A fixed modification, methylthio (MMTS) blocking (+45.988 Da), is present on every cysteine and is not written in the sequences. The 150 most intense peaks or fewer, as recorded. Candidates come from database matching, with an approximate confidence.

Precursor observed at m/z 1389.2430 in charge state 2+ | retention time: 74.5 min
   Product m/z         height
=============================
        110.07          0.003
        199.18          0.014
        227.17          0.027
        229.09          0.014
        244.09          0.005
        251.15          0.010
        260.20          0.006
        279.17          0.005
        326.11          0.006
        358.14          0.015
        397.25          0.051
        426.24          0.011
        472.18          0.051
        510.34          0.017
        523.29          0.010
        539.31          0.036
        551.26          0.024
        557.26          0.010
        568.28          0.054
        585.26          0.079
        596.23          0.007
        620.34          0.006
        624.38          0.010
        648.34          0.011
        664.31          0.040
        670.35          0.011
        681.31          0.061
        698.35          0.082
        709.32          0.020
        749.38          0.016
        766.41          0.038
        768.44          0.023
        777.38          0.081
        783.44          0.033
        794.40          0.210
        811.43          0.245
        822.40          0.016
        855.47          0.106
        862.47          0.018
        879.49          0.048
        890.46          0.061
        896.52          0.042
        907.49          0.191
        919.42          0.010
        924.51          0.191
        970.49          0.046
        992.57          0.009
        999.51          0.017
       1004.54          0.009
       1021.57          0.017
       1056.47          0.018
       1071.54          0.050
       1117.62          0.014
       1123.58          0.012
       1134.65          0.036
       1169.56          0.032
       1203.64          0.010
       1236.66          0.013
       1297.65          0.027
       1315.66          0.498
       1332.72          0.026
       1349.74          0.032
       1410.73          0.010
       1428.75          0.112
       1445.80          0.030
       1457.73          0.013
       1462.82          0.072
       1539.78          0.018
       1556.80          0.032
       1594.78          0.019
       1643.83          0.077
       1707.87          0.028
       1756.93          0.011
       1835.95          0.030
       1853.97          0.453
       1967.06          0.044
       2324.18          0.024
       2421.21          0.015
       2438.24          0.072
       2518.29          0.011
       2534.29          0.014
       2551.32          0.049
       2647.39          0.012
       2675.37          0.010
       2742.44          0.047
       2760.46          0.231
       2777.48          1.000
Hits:
1. LLINNNEIPLSQLPFTDSSGNIHIK [99%]
PTMs: none
Formula: C124H201N33O39
Theoretical neutral mass: 2776.4759 Da
Explained intensity: 77%
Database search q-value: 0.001
Observed mass: 2776.471 Da
Fragment assignments:
imm(H) 110.07
a(2) 199.18
b(2) 227.17
internal NN 229.09
internal NE 244.09
internal IH 251.15
y(2) 260.20
internal NNE 358.14
y(3) 397.25
internal NNNE 472.18
y(4) 510.34
internal PLSQL 539.31
y(5) 624.38
y(7) 768.44
a(7) 783.44
b(7)-NH3 794.40
b(7) 811.43
y(8) 855.47
a(8) 896.52
b(8)-NH3 907.49
b(8) 924.51
y(9) 970.49
b(9)-NH3 1004.54
b(9) 1021.57
y(10) 1071.54
b(10)-NH3 1117.62
b(10) 1134.65
y(12)-H2O 1297.65
y(12) 1315.66
b(12) 1349.74
y(13)-H2O 1410.73
y(13) 1428.75
b(13)-NH3 1445.80
b(13) 1462.82
y(14)-NH3 1539.78
y(14) 1556.80
y(15) 1643.83
y(16) 1756.93
y(17)-H2O 1835.95
y(17) 1853.97
y(18) 1967.06
y(21) 2324.18
y(22)-NH3 2421.21
y(22) 2438.24
b(23) 2518.29
y(23)-NH3 2534.29
y(23) 2551.32
y(24)-NH3 2647.39
p 2777.48

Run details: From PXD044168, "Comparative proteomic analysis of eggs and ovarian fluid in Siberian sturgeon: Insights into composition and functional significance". The sample under study is from Acipenser baerii. The digestion used trypsin. Spectrometer: Orbitrap Exploris 480.